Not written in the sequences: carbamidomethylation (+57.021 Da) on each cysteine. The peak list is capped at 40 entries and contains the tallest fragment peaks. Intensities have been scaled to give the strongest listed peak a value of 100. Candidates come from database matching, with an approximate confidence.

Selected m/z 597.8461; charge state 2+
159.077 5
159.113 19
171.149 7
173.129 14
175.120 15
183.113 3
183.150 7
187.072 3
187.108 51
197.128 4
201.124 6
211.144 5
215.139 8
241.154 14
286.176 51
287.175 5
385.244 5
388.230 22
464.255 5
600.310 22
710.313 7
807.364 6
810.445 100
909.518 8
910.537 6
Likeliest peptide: SVVVPLPDVGGR
Certainty: almost certain, 99%
Modified residues: none | Calculated monoisotopic mass: 1193.6768 Da | Precursor mass error: +0.7 ppm | Share of listed intensity explained: 77% | Cleavages seen: 6 of 11 | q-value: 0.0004 | Protein match: AAA+ ATPase domain-containing protein (THAPSDRAFT_bd1455, B8LEX1) | Measured neutral mass: 1193.678 Da | Order taken from the database: S1-V2, P5-L6, P7-D8, V9-G11
Explained peaks:
a2 159.11
y1 175.12
internal-PL-28 183.15
b2 187.11
internal-VP 197.13
internal-PL 211.14
b3 286.18
b4 385.24
y4 388.23
y6 600.31
y8 810.45
y9 909.52

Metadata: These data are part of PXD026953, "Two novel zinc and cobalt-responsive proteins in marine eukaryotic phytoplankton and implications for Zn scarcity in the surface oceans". Conditions of this sample: organism: Thalassiosira pseudonana; strain: CCMP1335; material: whole cells; treatment: cobalt added (no zinc); time: log phase; medium: EDTA-buffered trace metal seawater medium. The proteins underwent trypsin digestion. Mass spectrometer used: Q Exactive.